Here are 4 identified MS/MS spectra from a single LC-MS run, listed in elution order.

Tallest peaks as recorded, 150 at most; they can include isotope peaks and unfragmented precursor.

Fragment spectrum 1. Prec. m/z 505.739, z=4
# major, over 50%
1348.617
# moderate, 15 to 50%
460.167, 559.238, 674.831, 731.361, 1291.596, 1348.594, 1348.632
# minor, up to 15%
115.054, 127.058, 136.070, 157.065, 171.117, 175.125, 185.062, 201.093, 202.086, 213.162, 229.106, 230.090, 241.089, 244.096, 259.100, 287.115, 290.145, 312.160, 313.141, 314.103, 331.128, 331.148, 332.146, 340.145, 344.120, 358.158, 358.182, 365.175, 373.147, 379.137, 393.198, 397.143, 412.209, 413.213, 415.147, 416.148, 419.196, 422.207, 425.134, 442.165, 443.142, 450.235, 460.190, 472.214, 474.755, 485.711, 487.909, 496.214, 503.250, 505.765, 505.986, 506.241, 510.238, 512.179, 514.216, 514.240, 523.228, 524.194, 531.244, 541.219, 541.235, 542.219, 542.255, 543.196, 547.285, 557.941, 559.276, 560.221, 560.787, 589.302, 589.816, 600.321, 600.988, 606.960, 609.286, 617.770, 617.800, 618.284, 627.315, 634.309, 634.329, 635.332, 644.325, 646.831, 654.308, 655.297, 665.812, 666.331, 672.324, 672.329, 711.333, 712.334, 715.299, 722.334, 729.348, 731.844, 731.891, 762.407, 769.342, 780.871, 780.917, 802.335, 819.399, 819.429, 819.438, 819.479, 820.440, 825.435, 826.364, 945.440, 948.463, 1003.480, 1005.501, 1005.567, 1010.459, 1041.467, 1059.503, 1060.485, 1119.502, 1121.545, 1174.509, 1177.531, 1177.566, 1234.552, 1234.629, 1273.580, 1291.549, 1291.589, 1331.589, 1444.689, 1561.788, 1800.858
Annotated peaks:
- 1348.617: y_14
- 559.238: b_5
- 674.831: y_14^2+
- 460.167: b_4
- 731.361: y_15^2+
- 503.250: y_9^2+
- 202.086: b_2
- 1291.589: y_13
- 617.800: y_12^2+
- 542.219: b_5-NH3
- 442.165: b_4-H2O
- 1177.531: y_11
- 443.142: b_4-NH3
- 358.158: int. EEV
- 531.244: a_5
- 331.128: b_3
- 1800.858: y_18-H2O
- 412.209: y_12^3+
- 672.329: b_6
- 1010.459: parent^2+
- 1005.501: y_9
- 290.145: y_2
- 1234.552: y_12
- 655.297: b_6-NH3
- 541.219: b_5-H2O
- 487.909: y_15^3+
- 1273.580: y_13-H2O
- 606.960: y_18^3+
- 634.309: y_5
- 819.429: y_7
- 175.125: y_1
- 665.812: y_14-H2O^2+
- 1331.589: y_14-NH3
- 393.198: y_11^3+
- 115.054: int. GG
- 314.103: b_3-NH3
- 644.325: a_6
- 472.214: int. NEEV
- 654.308: b_6-H2O
- 419.196: y_3
- 609.286: y_12-NH3^2+
- 547.285: y_4
- 589.302: y_11^2+
- 185.062: b_2-NH3
- 948.463: y_8
- 1444.689: y_15-NH3
- 474.755: y_8^2+
- 729.348: b_7
- 780.871: y_16^2+
- 711.333: b_7-H2O
- 762.407: y_6
- 560.787: y_10^2+
- 712.334: b_7-H2O iso1
- 722.334: y_15-H2O^2+
- 769.342: b_8-NH3
- 171.117: int. LG
- 201.093: y_3-H2O^2+
- 244.096: int. NE
- 820.440: y_7 iso1
- 213.162: int. VL
- 826.364: b_9-NH3
Interpretation: SNEEVLGGGGDGEGKSKEDR (prob. 0.99)
Calculated monoisotopic mass: 2018.9141 Da

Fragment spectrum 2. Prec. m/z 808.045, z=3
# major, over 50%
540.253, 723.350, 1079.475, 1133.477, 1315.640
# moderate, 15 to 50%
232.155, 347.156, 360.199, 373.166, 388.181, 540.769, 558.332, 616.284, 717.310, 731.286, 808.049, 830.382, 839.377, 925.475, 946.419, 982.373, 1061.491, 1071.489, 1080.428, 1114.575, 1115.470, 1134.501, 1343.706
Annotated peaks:
- 1079.475: y_10
- 723.350: y_6
- 540.253: y_10^2+
- 1133.477: b_11
- 360.199: y_3
- 1115.470: b_11-H2O
- 616.284: b_6
- 717.310: b_7
- 808.049: parent^3+
- 830.382: b_8
- 1061.491: y_10-H2O
Interpretation: SDARGETLDTSPLPGSDSFEANR (prob. 0.90)
Calculated monoisotopic mass: 2421.1044 Da

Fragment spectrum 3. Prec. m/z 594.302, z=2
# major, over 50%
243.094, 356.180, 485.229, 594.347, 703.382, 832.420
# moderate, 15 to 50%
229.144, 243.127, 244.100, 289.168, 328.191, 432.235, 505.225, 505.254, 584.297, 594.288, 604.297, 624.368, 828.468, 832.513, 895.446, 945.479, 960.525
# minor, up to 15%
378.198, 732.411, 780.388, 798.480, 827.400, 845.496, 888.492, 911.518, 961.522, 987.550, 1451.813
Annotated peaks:
- 832.420: y_8
- 356.180: b_3
- 703.382: y_7
- 243.094: b_2
- 485.229: b_4
- 604.297: y_6
- 505.225: y_5
- 289.168: y_3
- 328.191: a_3
- 945.479: y_9
- 584.297: b_5
- 244.100: b_2 iso1
Interpretation: [Acetyl]-AEIEVVSEGGR (prob. 0.99)
Calculated monoisotopic mass: 1186.5830 Da

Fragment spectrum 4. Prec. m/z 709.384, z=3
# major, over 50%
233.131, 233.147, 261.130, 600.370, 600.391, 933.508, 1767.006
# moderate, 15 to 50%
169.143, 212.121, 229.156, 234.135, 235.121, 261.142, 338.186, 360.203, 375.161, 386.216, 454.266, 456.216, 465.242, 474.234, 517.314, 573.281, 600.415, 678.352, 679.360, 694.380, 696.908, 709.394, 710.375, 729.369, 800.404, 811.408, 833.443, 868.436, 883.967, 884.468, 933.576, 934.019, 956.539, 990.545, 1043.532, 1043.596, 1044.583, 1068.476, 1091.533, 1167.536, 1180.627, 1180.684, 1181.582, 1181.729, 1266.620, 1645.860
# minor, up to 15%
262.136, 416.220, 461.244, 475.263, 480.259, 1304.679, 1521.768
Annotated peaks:
- 233.131: a_2
- 600.370: y_6
- 261.130: b_2
- 1767.006: y_17
- 933.508: y_18^2+
- 360.203: b_3
- 934.019: y_18^2+ iso1
- 709.394: parent^3+
- 234.135: a_2 iso1
- 833.443: y_16^2+
- 465.242: int. DVLH
- 696.908: y_13^2+
- 1180.627: y_11
- 956.539: y_9
- 454.266: int. PSLGV
- 883.967: y_17^2+
- 990.545: b_19^2+
- 338.186: int. LHS
- 1043.596: y_10
- 229.156: y_2-NH3
- 262.136: b_2 iso1
- 461.244: b_4
Interpretation: M[Oxidation]IVTSADVLHSWAVPSLGVK (prob. 0.90)
Calculated monoisotopic mass: 2125.1242 Da

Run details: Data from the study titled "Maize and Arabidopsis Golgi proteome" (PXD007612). Species listed for the study: Arabidopsis thaliana and Zea mays. The study compares the proteomes of ER and Golgi membranes isolated by flotation centrifugation from etiolated maize coleoptiles and young Arabidopsis leaves, focusing on cell wall synthesis enzymes. Maize Golgi membranes were further separated by free-flow electrophoresis into fractions to examine how the proteins are distributed across them. Proteins were subjected to digestion with trypsin. Acquisition was done on TripleTOF 5600.